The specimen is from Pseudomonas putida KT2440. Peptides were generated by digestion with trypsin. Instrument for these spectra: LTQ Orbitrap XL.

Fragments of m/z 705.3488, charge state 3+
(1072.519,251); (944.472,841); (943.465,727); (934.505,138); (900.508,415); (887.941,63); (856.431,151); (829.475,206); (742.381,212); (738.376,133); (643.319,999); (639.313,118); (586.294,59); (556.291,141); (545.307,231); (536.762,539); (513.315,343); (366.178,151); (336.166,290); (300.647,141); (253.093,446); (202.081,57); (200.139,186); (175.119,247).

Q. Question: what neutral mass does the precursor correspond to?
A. Computed: 2113.025 Da. Method: (m/z − 1.00728) × 3.

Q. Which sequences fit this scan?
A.
1) DHLPHALSSGGVSNVSFSFR | firm, 99%

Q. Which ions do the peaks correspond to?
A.
643.319 → y5
944.472 → y8+i
943.465 → y8
536.762 → b11^2
253.093 → b2
336.166 → b6^2
1072.519 → b11
175.119 → y1
742.381 → y6
856.431 → y7
366.178 → b3
556.291 → y4
300.647 → b5^2
586.294 → b12^2
202.081 → internal-SN